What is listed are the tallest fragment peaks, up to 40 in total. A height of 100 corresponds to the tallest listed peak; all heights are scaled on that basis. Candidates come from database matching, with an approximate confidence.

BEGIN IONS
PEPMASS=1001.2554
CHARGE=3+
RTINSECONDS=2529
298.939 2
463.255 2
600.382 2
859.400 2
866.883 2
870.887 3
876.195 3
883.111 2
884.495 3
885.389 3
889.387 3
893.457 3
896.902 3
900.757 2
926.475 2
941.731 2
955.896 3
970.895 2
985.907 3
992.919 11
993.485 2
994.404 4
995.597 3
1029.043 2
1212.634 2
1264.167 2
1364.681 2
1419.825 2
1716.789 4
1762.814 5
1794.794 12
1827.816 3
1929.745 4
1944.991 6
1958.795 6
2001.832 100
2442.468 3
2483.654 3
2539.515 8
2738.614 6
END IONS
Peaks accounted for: y21 (2442.468) | y22 (2539.515) | y25^2 (1419.825) | b4 (463.255) | prec-NH3^3 (995.597)
Plausible peptides:
- YVLSPYK(+57.02)LNLVATPLFLKPGIPYPIK (25%)
- YVLSPYKLNLVATPLFLK(+57.02)PGIPYPIK (5%)
The peaks do not settle the modification site.
Measured neutral mass: 3000.744 Da

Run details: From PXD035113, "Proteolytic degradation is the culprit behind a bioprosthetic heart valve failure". Sampled organism(s): Homo sapiens. Digestion protease: trypsin. Measurements were performed with maXis as the instrument.